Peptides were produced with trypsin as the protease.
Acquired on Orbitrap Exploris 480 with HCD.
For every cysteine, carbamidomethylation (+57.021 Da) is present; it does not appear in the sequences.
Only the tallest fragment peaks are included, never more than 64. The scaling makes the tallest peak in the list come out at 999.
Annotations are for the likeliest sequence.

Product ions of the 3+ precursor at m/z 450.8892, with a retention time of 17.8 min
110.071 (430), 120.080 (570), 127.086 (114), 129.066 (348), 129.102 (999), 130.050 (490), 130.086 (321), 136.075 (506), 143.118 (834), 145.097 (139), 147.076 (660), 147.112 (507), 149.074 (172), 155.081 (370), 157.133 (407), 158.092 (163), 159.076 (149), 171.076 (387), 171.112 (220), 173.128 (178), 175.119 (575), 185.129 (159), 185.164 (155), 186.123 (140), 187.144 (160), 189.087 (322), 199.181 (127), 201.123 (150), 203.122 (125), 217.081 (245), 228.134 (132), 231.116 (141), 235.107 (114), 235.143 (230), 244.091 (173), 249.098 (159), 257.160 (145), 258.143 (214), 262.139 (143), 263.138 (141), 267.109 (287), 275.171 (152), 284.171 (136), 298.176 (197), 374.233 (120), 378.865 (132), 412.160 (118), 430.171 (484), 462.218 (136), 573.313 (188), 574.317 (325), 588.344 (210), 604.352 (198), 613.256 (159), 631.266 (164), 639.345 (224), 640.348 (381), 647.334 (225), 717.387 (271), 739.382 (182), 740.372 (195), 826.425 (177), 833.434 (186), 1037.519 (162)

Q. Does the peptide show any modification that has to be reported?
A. No, none.

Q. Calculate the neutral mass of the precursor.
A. Evaluating 3 × (m/z − 1.00728) gives 1349.646 Da.

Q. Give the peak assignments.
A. 147.112: y1; 262.139: y2; 462.218: y4; 647.334: y6; 833.434: y8; 1037.519: y10; 378.865: y11+++; 217.081: b2; 129.102: y1-H2O; 130.086: y1-NH3; 189.087: a2; 120.080: Imm-F

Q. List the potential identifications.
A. TDPGFSVGKAEDK
ID confidence: 0.99